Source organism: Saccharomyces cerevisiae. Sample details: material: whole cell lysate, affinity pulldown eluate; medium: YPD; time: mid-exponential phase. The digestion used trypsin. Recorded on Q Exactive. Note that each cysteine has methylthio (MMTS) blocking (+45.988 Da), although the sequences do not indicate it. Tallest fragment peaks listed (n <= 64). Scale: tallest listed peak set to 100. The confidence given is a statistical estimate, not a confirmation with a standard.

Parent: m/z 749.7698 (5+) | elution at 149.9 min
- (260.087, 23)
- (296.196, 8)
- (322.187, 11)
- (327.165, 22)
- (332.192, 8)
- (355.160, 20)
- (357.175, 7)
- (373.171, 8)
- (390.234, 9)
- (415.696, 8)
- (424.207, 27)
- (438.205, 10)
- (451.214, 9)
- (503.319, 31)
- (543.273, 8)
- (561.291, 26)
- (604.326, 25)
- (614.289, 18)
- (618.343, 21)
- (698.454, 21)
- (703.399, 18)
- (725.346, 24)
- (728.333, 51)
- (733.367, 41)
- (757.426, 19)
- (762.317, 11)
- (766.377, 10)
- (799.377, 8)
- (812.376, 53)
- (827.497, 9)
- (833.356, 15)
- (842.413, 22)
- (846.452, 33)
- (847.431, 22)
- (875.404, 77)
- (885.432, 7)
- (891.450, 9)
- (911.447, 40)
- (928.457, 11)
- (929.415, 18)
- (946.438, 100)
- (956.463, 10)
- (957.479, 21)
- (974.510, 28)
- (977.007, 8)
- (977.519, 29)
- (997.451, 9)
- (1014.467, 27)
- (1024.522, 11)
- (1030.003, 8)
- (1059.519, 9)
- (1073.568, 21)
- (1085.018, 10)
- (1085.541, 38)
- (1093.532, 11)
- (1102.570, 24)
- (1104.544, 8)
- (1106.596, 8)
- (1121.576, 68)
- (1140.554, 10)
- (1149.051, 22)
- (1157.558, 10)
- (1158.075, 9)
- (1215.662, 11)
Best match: LAHYENFALGDSIQQEFVHNTDIQQLDDLKDK
How sure: confident, 99%
Chemical formula: C165H250N44O56
Matched intensity: 50%
Backbone bonds with an ion: 17 of 31
Source protein: Folic acid synthesis protein FOL1 (FOL1, P53848)
Organism: Saccharomyces cerevisiae
Neutral mass: 3743.813 Da
Fragment matches:
int GDS 260.087
b3 322.187
int DIQ 357.175
int LGDS 373.171
y3 390.234
b7++ 438.205
y4 503.319
y9-NH3++ 543.273
b5 614.289
y5 618.343
b6 728.333
y6 733.367
y7 846.452
b7 875.404
y15++ 891.450
b8-NH3 929.415
b8 946.438
y16-NH3++ 956.463
y25+++ 957.479
y8 974.510
b9 1059.519
y18-NH3++ 1085.018
y9-NH3 1085.541
y18++ 1093.532
y9 1102.570
b20-NH3++ 1149.051
b20++ 1157.558
y10 1215.662